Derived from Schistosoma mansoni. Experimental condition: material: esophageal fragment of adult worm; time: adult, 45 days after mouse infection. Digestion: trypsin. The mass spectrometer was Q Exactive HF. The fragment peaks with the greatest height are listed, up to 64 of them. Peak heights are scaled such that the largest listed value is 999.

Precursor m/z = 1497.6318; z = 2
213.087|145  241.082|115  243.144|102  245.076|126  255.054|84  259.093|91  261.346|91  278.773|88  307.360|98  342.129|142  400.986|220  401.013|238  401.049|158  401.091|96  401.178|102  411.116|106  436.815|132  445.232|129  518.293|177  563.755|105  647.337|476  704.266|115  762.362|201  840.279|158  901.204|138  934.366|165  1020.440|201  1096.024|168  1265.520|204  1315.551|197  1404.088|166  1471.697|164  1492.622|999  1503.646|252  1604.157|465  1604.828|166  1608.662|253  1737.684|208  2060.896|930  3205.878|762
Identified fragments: 518.293 y4, 647.337 y5 +E, 762.362 y6 +D, 1020.440 y8 +EE, 1492.622 y12, 2060.896 y17, 934.366 b8, 213.087 b2-H2O, 342.129 b3-H2O
Suggested sequence: ETEESDDKPKVEDLDEDEEDENKEK - 90%
Elemental formula: C120H188N30O59; Precursor mass error: -4.8 ppm; Matched intensity: 38%; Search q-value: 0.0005; Protein match: Putative heat shock protein (A0A3Q0KHG3); Organism: Schistosoma mansoni; Neutral mass: 2993.249 Da; Residues the ladder does not order: E1-K8, P9-D13, L14-D17, N22-K25